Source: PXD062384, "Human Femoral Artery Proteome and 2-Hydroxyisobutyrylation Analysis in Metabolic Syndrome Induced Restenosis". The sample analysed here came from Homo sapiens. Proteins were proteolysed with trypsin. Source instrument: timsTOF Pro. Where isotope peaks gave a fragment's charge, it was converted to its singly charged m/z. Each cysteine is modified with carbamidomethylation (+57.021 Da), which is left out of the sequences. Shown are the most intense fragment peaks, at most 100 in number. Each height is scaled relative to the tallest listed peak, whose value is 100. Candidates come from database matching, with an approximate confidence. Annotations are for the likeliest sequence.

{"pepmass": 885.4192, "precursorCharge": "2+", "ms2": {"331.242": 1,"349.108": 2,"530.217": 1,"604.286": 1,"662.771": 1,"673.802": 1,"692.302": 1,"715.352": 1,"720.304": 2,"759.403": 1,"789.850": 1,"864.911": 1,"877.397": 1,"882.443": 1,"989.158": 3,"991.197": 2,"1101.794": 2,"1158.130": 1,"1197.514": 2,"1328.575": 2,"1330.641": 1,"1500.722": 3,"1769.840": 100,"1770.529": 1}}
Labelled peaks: 882.443 (y8) | 1330.641 (y12) | 1500.722 (y14 +GL) | 1197.514 (b12) | 1769.840 (prec)
Leading candidate: GPDGLTAFEATDNQAIK, carrying a sodium ion in place of a proton (+21.982 Da) at an undetermined site
Conf.: 40%
Neutral mass: 1768.824 Da